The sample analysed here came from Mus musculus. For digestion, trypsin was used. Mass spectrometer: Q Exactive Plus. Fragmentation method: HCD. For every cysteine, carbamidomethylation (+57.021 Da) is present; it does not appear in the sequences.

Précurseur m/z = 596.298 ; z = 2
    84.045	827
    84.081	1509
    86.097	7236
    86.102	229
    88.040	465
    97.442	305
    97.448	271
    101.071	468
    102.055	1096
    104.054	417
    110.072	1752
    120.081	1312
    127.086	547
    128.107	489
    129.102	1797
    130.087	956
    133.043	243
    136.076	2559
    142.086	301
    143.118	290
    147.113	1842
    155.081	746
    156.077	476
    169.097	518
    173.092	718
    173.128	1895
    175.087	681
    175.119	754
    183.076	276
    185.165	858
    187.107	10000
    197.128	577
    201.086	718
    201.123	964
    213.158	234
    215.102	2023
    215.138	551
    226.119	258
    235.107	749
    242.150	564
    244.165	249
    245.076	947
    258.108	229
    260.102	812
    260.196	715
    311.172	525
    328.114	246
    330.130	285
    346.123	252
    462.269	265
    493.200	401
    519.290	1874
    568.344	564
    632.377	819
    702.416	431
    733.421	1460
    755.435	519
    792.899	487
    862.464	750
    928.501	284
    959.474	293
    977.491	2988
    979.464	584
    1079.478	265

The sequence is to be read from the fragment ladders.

Charge 2+ and m/z 596.298 put the neutral mass of the precursor at 1190.581 Da.

y ions, from the C-terminus, starting at water plus a proton (19.018):
y1 147.113: +128.095 = K
y2 260.196: +113.083 = L/I
y 462.269: +202.073 = a gap that fits A + M, or D + S (order open)
y 519.290: +57.021 = G
y 632.377: +113.087 = L/I
y 733.421: +101.044 = T
y 862.464: +129.043 = E
y 977.491: +115.027 = D
From the final y ion to the full peptide (MH+): 214.10 = a gap that fits D + V (order open)

b series | from N-terminus | start H+ (1.007):
b2 215.102: +214.095 = a gap that fits D + V (order open)
b3 330.130: +115.028 = D

Putting the steps together: [214.095]DETLG[202.073]LK. This is not a full sequence. L stands for leucine or isoleucine, which have the same mass.

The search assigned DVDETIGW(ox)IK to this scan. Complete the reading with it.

Gap 214.095 -> DV (214.095)
Gap 202.073 -> W(ox) (202.074)
The whole peptide comes to 1190.582 Da, against 1190.581 measured.

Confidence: highly likely, 90%
Annotated peaks:
y1 147.113
y2 260.196
y3 462.269
y4 519.290
y5 632.377
y6 733.421
y7 862.464
y8 977.491
b2 215.102
b3 330.130
y1-H2O 129.102
y1-NH3 130.087
y8-H2O 959.474
a1 88.040
a2 187.107
int. TI-H2O 197.128
int. TI 215.138
int. DE 245.076
int. GW(ox) 260.102
int. DET-H2O 328.114
int. DET 346.123
Imm-E-H2O 84.045
Imm-K-NH3 84.081
Imm-L/I 86.097
Imm-E 102.055